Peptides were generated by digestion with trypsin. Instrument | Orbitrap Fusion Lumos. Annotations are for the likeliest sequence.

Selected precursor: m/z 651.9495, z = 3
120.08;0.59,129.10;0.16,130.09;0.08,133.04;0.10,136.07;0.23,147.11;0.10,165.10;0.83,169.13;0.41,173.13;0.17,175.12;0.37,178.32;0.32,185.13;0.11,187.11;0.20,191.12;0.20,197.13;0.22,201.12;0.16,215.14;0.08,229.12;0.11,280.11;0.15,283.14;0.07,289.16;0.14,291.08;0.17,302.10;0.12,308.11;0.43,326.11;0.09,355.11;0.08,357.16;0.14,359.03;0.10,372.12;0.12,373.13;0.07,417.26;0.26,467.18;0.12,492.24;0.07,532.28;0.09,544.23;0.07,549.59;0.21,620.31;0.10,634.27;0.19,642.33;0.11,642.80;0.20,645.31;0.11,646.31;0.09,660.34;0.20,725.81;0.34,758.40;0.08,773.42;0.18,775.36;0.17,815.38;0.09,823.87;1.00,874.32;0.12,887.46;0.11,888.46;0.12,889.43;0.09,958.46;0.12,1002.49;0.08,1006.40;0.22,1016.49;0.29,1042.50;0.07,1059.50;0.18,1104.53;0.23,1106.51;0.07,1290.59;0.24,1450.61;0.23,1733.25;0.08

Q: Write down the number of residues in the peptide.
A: It has 16 residues.

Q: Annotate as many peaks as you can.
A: y1+ 147.11, y3+ 417.26, y5+ 660.34, y6+ 773.42, y7+ 888.46, y9+ 1104.53, y11+ 1290.59, y12+ 1450.61, y12++ 725.81, y14++ 823.87, y14+++ 549.59, b2+ 308.11, y1-H2O+ 129.10, y1-NH3+ 130.09, y5-H2O+ 642.33, a2+ 280.11, internal C(cam)PV 357.16, imm(F) 120.08, imm(C(cam)) 133.04

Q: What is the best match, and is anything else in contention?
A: FC(cam)PVC(cam)GESEDIQDNRK
Certainty: almost certain, 99%